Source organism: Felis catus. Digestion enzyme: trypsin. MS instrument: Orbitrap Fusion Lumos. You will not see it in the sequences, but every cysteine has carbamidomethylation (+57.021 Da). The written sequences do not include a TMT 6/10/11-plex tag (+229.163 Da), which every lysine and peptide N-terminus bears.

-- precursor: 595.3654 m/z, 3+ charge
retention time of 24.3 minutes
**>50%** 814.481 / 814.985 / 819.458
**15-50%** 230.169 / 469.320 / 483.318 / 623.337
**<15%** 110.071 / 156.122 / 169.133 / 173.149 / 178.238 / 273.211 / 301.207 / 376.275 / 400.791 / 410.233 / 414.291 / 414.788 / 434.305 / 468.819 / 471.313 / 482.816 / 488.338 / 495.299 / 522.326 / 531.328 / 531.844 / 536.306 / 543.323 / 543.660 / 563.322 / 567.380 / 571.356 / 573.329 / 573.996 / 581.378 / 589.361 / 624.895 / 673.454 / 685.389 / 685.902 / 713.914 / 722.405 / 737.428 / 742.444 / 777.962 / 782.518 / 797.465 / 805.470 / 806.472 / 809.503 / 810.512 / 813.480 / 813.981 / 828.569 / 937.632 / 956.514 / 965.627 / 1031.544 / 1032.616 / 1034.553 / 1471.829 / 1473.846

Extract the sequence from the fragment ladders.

At charge 3+, a precursor m/z of 595.3654 gives a neutral mass of 1783.074 Da.

From the C-terminus, the y series, with water plus one proton (19.018) as its origin:
y1 376.275: +357.257 = K(+229.16)
y2 536.306: +160.031 = C(+57.02)
y3 623.337: +87.031 = S
y4 722.405: +99.068 = V
y5 819.458: +97.053 = P
y6 956.514: +137.056 = H
Last y -> MH+ (whole peptide): 827.57 = a stretch that the mass alone does not identify

From a start of one proton (1.007), the b ions read from the N-terminal end:
b1 301.207: +300.200 = A with the terminal +229.16
b2 414.291: +113.084 = L/I
b3 471.313: +57.022 = G
b4 828.569: +357.256 = K(+229.16)
b5 965.627: +137.058 = H

Peptide: ALGKHPVSCK | calculated mass: 1783.075 Da. The steps do not tell L from I, so the letters chosen there are not shown by the ladders.

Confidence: firm, 99%
Annotation: imm. H = 110.071, whole tag = 230.169, a1+ = 273.211, b1+ = 301.207, y1+ = 376.275, y5++ = 410.233, b2+ = 414.291, b4++ = 414.788, b3+ = 471.313, b5++ = 483.318, y9+++ = 495.299, b6++ = 531.844, y2+ = 536.306, b7++ = 581.378, parent-H2O+++ = 589.361, y3+ = 623.337, b8++ = 624.895, y8++ = 685.902, y4+ = 722.405, y9++ = 742.444, y5+ = 819.458, b4+ = 828.569, a5+ = 937.632, y6+ = 956.514, b5+ = 965.627